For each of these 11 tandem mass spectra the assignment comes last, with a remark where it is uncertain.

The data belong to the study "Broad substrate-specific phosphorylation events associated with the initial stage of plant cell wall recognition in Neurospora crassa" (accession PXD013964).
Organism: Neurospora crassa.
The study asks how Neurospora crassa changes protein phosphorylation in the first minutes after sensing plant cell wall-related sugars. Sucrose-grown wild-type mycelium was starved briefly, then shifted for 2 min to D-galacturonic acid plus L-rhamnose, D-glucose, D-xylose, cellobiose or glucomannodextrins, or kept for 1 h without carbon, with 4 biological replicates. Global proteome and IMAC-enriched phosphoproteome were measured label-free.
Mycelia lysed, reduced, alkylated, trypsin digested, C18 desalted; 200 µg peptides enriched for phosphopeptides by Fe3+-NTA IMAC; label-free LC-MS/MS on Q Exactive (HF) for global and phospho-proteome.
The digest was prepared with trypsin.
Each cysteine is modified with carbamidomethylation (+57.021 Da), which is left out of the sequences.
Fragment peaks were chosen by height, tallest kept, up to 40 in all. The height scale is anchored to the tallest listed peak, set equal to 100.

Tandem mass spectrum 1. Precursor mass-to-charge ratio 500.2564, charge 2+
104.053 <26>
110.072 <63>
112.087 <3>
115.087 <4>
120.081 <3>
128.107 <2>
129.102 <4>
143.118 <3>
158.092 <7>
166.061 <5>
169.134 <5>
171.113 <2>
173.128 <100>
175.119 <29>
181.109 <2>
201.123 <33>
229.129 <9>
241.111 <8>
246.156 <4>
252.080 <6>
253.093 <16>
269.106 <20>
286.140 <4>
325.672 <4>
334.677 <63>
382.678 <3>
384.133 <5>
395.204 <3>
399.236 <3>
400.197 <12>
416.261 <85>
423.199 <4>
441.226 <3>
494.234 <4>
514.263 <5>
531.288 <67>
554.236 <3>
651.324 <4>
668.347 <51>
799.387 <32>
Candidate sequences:
1. SLMHDGLAR [0.99]
Protein: 40S ribosomal protein S12 (NCU06432, Q7RV74) | Neutral mass: 998.498 Da
Annotation: 175.119 y1, 246.156 y2, 416.261 y4, 531.288 y5, 668.347 y6, 334.677 y6++, 799.387 y7, 400.197 y7++, 201.123 b2, 158.092 y1-NH3, 229.129 y2-NH3, 399.236 y4-NH3, 514.263 y5-NH3, 651.324 y6-NH3, 325.672 y6-H2O++, 173.128 a2, 143.118 int GL-CO, 171.113 int GL, 241.111 int MH-CO, 253.093 int HD, 269.106 int MH, 286.140 int DGL, 384.133 int MHD, 423.199 int HDGL, 104.053 Imm-M, 110.072 Imm-H, 112.087 Imm-R-NH3

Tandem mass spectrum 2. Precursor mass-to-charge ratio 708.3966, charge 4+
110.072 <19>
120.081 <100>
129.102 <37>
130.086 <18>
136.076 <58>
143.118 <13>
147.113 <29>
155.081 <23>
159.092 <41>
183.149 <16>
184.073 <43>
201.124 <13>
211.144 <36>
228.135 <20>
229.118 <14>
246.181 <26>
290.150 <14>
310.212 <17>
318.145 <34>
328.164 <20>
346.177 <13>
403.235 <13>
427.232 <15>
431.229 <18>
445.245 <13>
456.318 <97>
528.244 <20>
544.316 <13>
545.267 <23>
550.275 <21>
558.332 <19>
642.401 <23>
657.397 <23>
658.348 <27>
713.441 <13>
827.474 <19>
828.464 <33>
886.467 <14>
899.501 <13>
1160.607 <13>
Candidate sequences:
1. LPFTVVNGAPGYINLLDAFNAWPLVK isolated at M+1 [0.80]
2. LPFTVVNGAPGYIN[Deamidated]LLDAFNAWPLVK [0.05]
The 1 Da shift has two readings: isotope or deamidation.
Protein: Bifunctional purine biosynthesis protein (ad-5, Q7SDI1) | Neutral mass: 2829.557 Da (M+1 peak)
Annotation (top candidate): 147.113 y1, 246.181 y2, 456.318 y4, 642.401 y5, 713.441 y6, 827.474 y7, 1160.607 y10, 211.144 b2, 558.332 b5, 657.397 b6, 828.464 b8, 899.501 b9, 129.102 y1-H2O, 130.086 y1-NH3, 183.149 a2, 155.081 int PG, 201.124 int TV, 228.135 int IN, 229.118 int LD, 310.212 int PLV, 318.145 int PGY, 328.164 int PFT-H2O, 346.177 int PFT, 431.229 int PGYI, 445.245 int PFTV, 544.316 int PFTVV, 120.081 Imm-F, 136.076 Imm-Y, 159.092 Imm-W

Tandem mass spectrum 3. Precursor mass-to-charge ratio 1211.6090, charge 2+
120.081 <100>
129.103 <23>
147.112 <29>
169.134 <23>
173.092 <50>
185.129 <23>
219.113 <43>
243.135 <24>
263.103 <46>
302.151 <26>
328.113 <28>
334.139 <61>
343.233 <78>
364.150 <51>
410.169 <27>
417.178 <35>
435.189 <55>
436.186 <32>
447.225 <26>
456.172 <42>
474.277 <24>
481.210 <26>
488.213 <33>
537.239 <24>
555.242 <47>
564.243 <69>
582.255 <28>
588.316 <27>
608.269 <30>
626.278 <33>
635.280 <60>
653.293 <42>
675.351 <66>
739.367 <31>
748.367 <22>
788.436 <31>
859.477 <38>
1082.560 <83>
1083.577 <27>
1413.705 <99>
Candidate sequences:
1. ATFDFAIEIPDDQVALSNMPVK isolated at M+1 [0.99]
Protein: Aminopeptidase (NCU02319, Q7S416) | Neutral mass: 2421.203 Da (M+1 peak)
Annotation: 147.112 y1, 343.233 y3, 474.277 y4, 588.316 y5, 675.351 y6, 788.436 y7, 859.477 y8, 1413.705 y13, 173.092 b2, 435.189 b4, 582.255 b5, 653.293 b6, 129.103 y1-H2O, 302.151 b3-H2O, 417.178 b4-H2O, 564.243 b5-H2O, 635.280 b6-H2O, 748.367 b7-H2O, 185.129 int AI, 219.113 int FA, 243.135 int IE, 263.103 int FD, 328.113 int PDD, 334.139 int DFA, 364.150 int TFD, 410.169 int FDF, 447.225 int DFAI, 456.172 int PDDQ, 481.210 int FDFA, 555.242 int PDDQV, 626.278 int PDDQVA, 120.081 Imm-F

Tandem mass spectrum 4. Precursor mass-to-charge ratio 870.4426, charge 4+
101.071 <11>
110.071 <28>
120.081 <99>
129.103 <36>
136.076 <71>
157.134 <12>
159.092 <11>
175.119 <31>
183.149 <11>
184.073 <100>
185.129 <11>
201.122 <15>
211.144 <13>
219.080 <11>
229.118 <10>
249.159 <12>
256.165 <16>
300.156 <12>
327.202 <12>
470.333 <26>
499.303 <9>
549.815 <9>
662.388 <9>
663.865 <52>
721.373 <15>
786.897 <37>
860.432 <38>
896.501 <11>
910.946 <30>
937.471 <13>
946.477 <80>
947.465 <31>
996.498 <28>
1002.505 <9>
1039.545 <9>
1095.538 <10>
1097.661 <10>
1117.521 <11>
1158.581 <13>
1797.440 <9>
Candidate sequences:
1. AALAFDAHTLFLDTVATFMDVENAPFRPQLR isolated at M+1 [0.90]
Protein: THO complex subunit 2 (NCU07002, Q7SAE9) | Neutral mass: 3477.741 Da (M+1 peak)
Annotation: 175.119 y1, 549.815 y9++, 663.865 y11++, 721.373 y12++, 786.897 y13++, 860.432 y14++, 910.946 y15++, 946.477 y16++, 256.165 b3, 327.202 b4, 1158.581 b11, 896.501 y7-NH3, 937.471 y16-H2O++, 1095.538 y19-NH3++, 157.134 int AL-CO, 185.129 int AL, 201.122 int TV, 229.118 int LD, 101.071 Imm-Q, 110.071 Imm-H, 120.081 Imm-F

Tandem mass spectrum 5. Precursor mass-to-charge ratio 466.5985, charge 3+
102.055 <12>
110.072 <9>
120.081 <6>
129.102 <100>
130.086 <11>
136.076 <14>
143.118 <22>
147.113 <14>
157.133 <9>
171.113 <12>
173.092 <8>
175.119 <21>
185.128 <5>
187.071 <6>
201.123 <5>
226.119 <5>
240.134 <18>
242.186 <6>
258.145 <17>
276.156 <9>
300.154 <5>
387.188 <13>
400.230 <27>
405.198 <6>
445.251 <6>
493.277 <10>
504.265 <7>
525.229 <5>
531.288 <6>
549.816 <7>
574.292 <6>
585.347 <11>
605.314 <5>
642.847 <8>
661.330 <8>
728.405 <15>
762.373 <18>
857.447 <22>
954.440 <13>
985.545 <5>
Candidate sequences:
1. LGEIKEE[Methyl]GKPQR [0.90]
Protein: 60S ribosomal protein L4-A (NCU03757, Q1K7B7) | Neutral mass: 1396.774 Da
Annotation: 175.119 y1, 400.230 y3, 585.347 y5, 728.405 y6, 857.447 y7, 985.545 y8, 493.277 y8++, 549.816 y9++, 642.847 y11++, 171.113 b2, 300.154 b3, 143.118 a2, 102.055 Imm-E

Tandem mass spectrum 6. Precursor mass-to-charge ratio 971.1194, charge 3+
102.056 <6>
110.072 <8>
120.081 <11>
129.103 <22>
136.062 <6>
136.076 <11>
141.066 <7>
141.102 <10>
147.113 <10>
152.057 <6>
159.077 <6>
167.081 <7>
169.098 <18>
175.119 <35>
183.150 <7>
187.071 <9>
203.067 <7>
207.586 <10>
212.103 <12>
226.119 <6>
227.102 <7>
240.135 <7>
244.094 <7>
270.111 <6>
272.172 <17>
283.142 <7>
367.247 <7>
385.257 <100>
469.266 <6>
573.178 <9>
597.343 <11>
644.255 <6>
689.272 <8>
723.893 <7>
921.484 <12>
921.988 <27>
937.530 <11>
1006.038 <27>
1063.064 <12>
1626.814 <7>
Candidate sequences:
1. ADSSDNVNPAPAIDETPIS[Phospho]PSRPDPLR [0.60]
2. ADSSDNVNPAPAIDET[Phospho]PISPSRPDPLR [0.25]
The peaks do not settle the modification site.
Protein: RPEL repeat protein (NCU02453, V5IMH6) | Neutral mass: 2910.336 Da
Annotation (top candidate): 175.119 y1, 385.257 y3, 597.343 y5, 937.530 y8, 469.266 y8++, 187.071 b2, 689.272 b7, 367.247 y3-H2O, 723.893 y13-H3PO4++, 921.988 y17-H3PO4++, 1006.038 y19-H3PO4++, 1063.064 y20-H3PO4++, 573.178 b6-NH3, 159.077 a2, 141.102 int PA-CO, 169.098 int PA, 203.067 int DS, 212.103 int NP, 240.135 int APA, 283.142 int NPA, 102.056 Imm-E

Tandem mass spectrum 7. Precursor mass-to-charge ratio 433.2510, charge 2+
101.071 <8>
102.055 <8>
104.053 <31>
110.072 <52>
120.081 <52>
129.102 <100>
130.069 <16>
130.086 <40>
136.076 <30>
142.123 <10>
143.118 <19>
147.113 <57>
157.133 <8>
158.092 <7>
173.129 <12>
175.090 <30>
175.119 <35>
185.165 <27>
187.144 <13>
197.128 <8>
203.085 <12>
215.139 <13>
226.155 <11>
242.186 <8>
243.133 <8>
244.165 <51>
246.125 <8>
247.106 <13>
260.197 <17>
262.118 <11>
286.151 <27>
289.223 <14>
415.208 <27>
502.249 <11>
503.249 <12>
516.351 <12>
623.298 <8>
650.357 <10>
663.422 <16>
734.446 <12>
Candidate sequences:
1. MAFGGLK[Methyl]K [0.90]
Protein: Cytochrome c (cyc-1, P00048) | Neutral mass: 864.487 Da
Annotation: 147.113 y1, 289.223 y2, 516.351 y5, 663.422 y6, 203.085 b2, 129.102 y1-H2O, 130.086 y1-NH3, 175.090 a2, 262.118 int FGG, 104.053 Imm-M, 120.081 Imm-F

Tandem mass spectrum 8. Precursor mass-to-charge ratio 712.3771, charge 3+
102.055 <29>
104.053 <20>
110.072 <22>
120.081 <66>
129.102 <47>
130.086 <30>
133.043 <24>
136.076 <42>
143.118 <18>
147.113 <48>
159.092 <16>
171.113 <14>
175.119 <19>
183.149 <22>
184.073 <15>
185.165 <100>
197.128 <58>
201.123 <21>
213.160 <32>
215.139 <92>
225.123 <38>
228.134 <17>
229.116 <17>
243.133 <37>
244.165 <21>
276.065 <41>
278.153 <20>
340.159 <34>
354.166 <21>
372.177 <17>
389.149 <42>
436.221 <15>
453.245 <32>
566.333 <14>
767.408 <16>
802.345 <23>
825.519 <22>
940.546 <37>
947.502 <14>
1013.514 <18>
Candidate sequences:
1. IVCDLIESTRPPGIFSAMK isolated at M+1 [0.90]
Protein: Myosin-1 (myo-1, Q7SDM3) | Neutral mass: 2134.109 Da (M+1 peak)
Annotation: 147.113 y1, 278.153 y2, 436.221 y4, 947.502 y9, 767.408 y14++, 213.160 b2, 129.102 y1-H2O, 130.086 y1-NH3, 185.165 a2, 389.149 int CDL, 102.055 Imm-E, 104.053 Imm-M, 120.081 Imm-F, 133.043 Imm-C(cam)

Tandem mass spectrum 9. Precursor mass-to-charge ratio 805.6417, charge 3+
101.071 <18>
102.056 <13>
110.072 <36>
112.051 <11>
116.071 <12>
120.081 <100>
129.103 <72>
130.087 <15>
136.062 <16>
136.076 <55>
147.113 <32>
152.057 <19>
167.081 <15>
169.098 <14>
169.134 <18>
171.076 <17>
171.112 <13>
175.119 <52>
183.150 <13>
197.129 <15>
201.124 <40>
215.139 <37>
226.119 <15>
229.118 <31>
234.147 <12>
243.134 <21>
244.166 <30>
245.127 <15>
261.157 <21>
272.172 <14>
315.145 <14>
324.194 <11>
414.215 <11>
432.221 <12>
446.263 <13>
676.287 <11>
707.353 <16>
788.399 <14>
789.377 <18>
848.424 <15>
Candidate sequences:
1. GVHHNFDDS[Phospho]DSGYDLEDNGNK [0.35]
2. GVHHNFDDSDS[Phospho]GYDLEDNGNK [0.30]
3. GVHHNFDDSDSGY[Phospho]DLEDNGNK [0.25]
The peaks do not settle the modification site.
Protein: Protein phosphatase 2C homolog 2 (NCU04600, V5INS2) | Neutral mass: 2413.903 Da
Annotation (top candidate): 147.113 y1, 261.157 y2, 432.221 y4, 676.287 y6, 789.377 y7, 130.087 y1-NH3, 129.103 a2, 201.124 int DL-CO, 215.139 int LE-CO, 229.118 int DL, 243.134 int LE, 102.056 Imm-E, 110.072 Imm-H, 120.081 Imm-F, 136.076 Imm-Y

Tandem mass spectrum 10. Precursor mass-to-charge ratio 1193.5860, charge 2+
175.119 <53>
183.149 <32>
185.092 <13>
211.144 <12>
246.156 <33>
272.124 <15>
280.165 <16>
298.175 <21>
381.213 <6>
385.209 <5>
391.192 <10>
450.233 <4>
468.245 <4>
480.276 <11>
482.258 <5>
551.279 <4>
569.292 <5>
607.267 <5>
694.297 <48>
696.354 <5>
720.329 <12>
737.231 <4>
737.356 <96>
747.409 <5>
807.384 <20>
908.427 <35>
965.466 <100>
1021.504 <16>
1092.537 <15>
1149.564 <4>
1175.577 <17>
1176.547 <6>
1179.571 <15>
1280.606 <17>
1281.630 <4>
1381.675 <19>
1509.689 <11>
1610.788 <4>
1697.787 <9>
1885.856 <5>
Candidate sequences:
1. TTSPISTSTQTTSALTISSETDR isolated at M+1 [0.99]
Protein: Glucose-6-phosphate 1-epimerase (NCU02786, V5IRA9) | Neutral mass: 2385.157 Da (M+1 peak)
Annotation: 175.119 y1, 391.192 y3, 607.267 y5, 694.297 y6, 807.384 y7, 908.427 y8, 1021.504 y9, 1092.537 y10, 1179.571 y11, 1381.675 y13, 1610.788 y15, 1697.787 y16, 185.092 b2-H2O, 272.124 b3-H2O, 482.258 b5-H2O, 569.292 b6-H2O, 280.165 int SPI-H2O, 298.175 int SPI, 385.209 int SPIS

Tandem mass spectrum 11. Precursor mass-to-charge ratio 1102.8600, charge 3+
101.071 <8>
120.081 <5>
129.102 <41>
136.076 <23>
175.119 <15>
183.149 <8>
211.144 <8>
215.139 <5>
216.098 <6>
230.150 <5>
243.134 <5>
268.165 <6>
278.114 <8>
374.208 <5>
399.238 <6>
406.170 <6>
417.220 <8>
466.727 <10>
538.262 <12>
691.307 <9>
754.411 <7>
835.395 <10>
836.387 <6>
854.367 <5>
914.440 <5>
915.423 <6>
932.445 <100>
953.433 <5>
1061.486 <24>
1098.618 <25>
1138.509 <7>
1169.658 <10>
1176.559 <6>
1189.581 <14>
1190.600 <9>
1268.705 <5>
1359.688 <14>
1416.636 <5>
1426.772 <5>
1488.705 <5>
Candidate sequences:
1. KTNMTDYVANLYCELEGLKEPPAEYAER isolated at M+2 [0.90]
Protein: Eukaryotic translation initiation factor 3 subunit E (int-6, Q7S519) | Neutral mass: 3305.558 Da (M+2 peak)
Annotation: 175.119 y1, 538.262 y4, 835.395 y7, 932.445 y8, 466.727 y8++, 1061.486 y9, 1189.581 y10, 1359.688 y12, 1176.559 y20++, 230.150 b2, 691.307 b6, 854.367 b7, 953.433 b8, 1138.509 b10, 914.440 y8-H2O, 915.423 y8-NH3, 215.139 int EL-CO, 216.098 int TN, 243.134 int EL, 136.076 Imm-Y